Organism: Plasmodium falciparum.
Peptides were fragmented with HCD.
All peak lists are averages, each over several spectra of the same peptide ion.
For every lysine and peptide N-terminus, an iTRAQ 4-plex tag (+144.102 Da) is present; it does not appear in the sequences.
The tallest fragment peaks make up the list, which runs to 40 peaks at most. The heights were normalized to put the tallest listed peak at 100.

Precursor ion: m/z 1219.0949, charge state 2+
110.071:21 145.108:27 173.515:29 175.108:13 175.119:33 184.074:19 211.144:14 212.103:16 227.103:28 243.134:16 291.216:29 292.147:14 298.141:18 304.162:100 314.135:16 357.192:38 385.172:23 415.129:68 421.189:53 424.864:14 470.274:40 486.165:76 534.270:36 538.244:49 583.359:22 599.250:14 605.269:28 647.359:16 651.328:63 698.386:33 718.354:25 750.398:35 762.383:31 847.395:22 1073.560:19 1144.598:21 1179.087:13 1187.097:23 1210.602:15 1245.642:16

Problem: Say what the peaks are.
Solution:
145.108	whole tag
175.119	y1
292.147	b1
304.162	y2
357.192	b2-CH4SO
421.189	b2
470.274	b3-CH4SO
534.270	b3
583.359	b4-CH4SO
605.269	y4
647.359	b4
698.386	b5-CH4SO
718.354	y5
762.383	b5
847.395	y6
1073.560	y8
1144.598	y9
1187.097	precursor-CH4SO++
1245.642	y10

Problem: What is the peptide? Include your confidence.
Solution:
#1 M[Oxidation]EILDNNW[Oxidation]TALLELWDER (99%)

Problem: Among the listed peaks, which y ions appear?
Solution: y1, y2, y4, y5, y6, y8, y9 and y10.

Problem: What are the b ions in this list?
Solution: b1, b2, b3, b4 and b5.